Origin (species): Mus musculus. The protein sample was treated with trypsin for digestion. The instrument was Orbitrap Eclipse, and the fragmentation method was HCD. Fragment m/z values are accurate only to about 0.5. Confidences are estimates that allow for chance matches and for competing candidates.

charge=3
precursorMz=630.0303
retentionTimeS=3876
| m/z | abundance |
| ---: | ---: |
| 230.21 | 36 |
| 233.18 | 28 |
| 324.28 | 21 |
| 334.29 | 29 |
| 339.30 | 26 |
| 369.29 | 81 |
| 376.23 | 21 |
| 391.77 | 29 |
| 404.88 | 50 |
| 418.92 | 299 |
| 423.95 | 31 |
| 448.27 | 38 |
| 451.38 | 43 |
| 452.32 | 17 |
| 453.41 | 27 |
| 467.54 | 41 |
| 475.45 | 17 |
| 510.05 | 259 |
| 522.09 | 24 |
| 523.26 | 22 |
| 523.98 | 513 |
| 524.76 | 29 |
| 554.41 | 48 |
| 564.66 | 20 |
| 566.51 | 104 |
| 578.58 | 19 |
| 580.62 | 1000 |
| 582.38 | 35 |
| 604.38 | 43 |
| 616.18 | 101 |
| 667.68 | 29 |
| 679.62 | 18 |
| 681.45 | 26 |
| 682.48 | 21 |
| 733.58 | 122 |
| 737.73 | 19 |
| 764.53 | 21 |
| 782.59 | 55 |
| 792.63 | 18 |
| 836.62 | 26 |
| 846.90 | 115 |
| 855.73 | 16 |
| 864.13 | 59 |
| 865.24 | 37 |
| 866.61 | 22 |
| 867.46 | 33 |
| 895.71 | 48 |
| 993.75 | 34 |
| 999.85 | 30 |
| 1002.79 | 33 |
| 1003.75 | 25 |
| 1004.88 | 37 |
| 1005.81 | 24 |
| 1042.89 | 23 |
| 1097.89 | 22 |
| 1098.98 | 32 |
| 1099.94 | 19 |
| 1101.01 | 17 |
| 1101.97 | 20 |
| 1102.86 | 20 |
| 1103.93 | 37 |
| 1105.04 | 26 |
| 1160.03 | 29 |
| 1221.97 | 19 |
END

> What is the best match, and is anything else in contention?
1. (tmtpro)-TRQVGFIDSEK(tmtpro)	0.99

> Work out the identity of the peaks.
451.38 [y1], 580.62 [y2], 667.68 [y3], 782.59 [y4], 895.71 [y5], 1042.89 [y6], 522.09 [y6^2], 846.90 [b5], 423.95 [b5^2], 993.75 [b6], 764.53 [y4-H2O], 452.32 [y1 M+1]